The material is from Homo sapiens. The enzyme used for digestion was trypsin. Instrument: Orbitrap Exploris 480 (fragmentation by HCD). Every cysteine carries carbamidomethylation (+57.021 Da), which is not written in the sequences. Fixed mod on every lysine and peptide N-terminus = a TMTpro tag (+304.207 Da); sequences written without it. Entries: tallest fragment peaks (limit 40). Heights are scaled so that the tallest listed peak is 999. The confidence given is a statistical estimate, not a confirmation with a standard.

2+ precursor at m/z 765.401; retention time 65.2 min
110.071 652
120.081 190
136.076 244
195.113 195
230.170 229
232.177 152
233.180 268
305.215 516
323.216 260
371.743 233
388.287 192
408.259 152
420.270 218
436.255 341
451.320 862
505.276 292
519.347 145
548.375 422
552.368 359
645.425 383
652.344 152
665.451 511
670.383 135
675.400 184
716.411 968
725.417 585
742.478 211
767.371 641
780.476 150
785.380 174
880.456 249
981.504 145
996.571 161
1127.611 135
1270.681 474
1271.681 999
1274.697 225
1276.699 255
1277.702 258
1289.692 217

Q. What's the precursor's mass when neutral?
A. The calculation (m/z − 1.00728) × 2 returns 1528.787 Da.

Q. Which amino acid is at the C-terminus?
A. The residue is lysine (K).

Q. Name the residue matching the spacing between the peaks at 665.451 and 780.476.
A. The gap amounts to 115.025; the matching residue is aspartate (D) at residue mass 115.027.

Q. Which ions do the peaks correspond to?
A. 120.081 is imm(F), 305.215 is cleaved tag, 408.259 is a1, 436.255 is b1, 451.320 is y1, 505.276 is b2-H3PO4, 552.368 is y2, 652.344 is b3-H3PO4, 665.451 is y3, 716.411 is precursor-H3PO4++, 767.371 is b4-H3PO4, 780.476 is y4, 880.456 is b5-H3PO4, 981.504 is b6-H3PO4, 996.571 is y6-H3PO4

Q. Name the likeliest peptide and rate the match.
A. MS(ph)FDLTK 99%

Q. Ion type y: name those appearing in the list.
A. y1, y2, y3 and y4.